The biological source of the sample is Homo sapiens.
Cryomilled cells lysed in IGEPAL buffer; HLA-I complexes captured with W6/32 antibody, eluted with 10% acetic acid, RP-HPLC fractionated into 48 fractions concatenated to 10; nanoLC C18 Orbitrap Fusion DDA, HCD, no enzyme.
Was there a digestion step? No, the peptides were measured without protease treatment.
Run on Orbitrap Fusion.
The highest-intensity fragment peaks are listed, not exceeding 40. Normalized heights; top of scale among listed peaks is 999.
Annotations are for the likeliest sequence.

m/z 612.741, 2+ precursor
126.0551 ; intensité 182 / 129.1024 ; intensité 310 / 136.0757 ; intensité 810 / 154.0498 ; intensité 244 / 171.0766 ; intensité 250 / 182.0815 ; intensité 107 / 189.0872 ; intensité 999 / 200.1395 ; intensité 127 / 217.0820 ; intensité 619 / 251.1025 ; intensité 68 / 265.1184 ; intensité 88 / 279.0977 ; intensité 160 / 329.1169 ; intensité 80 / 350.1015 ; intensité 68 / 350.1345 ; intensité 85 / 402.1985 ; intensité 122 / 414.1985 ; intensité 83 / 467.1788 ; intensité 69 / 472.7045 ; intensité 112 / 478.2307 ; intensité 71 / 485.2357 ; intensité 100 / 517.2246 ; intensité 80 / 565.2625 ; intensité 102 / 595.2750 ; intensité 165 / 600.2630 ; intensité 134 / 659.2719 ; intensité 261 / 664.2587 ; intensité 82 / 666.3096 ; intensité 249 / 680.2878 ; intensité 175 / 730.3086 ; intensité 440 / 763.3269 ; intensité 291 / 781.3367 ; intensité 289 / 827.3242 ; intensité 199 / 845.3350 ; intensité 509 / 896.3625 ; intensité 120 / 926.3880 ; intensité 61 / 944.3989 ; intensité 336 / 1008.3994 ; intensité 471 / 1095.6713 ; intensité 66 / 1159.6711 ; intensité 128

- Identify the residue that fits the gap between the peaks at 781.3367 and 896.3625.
  Gap of 115.0258 observed, consistent with residue mass 115.0269 for aspartate (D).

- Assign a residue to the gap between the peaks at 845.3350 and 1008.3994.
  The gap is 163.0644, which matches tyrosine (Y), residue mass 163.0633.

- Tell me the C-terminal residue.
  That is tyrosine (Y).

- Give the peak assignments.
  {"182.0815": "y1 +Y", "329.1169": "y2 +M(ox)", "659.2719": "y5 +KSD", "730.3086": "y6 +A", "845.3350": "y7 +D", "1008.3994": "y8 +Y", "217.0820": "b2 +SE", "781.3367": "b7", "896.3625": "b8 +D", "265.1184": "y2-CH4SO", "467.1788": "y4-CH4SO", "595.2750": "y5-CH4SO", "666.3096": "y6-CH4SO", "827.3242": "y7-H2O", "944.3989": "y8-CH4SO", "763.3269": "b7-H2O", "189.0872": "a2", "200.1395": "int(AK)", "251.1025": "int(YD-CO)", "279.0977": "int(YD)", "350.1015": "int(SDM(ox))", "350.1345": "int(YDA)", "402.1985": "int(DAKS)", "478.2307": "int(YDAK)", "136.0757": "imm. Y"}

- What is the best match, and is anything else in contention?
  SEYDAKSDM(ox)Y - very high

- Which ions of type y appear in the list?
  y1, y2, y5, y6, y7 and y8.

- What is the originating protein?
  Eukaryotic translation initiation factor 2-alpha kinase 1 (EIF2AK1, Q9BQI3), residues 505 to 514.

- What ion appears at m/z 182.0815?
  Assignment for m/z 182.0815: y1, i.e. the last residue (Y), charge 1+.

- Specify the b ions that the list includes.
  b2, b7 and b8.